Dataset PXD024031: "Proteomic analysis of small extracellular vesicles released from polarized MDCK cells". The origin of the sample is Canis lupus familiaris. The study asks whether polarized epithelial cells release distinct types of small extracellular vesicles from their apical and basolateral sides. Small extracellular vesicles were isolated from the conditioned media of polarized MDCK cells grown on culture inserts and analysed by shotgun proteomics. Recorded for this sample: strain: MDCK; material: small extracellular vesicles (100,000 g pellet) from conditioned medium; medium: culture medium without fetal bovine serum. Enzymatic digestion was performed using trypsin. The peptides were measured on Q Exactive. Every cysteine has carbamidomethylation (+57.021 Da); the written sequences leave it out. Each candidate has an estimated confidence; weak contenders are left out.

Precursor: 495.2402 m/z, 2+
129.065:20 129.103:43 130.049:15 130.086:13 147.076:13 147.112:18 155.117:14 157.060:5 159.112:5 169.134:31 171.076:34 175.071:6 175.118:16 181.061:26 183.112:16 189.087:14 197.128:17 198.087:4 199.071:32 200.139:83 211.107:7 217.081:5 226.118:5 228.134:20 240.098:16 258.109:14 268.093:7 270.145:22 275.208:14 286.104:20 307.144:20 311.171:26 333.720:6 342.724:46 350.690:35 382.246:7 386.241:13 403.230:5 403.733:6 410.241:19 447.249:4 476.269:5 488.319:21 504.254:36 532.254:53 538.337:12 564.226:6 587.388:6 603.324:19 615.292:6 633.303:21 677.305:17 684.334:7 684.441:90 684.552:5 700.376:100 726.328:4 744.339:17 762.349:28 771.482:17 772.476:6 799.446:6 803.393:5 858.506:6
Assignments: [(147.11, "y1"), (307.14, "y2"), (532.25, "y4"), (633.30, "y5"), (762.35, "y6"), (228.13, "b2"), (129.10, "y1-H2O"), (130.09, "y1-NH3"), (615.29, "y5-H2O"), (744.34, "y6-H2O"), (211.11, "b2-NH3"), (200.14, "a2")]
Best hit: NLETPQCK
Reliability: 0.98
Formula: C40H68N12O15S | Calculated mass: 988.4648 Da | Precursor mass error: +1.1 ppm | Neutral mass: 988.466 Da
Looks chimeric with: STVPVNTNR (2+), giving y1 175.12, b2 189.09, y4 504.25, y5 603.32, y6 700.38, y7 799.45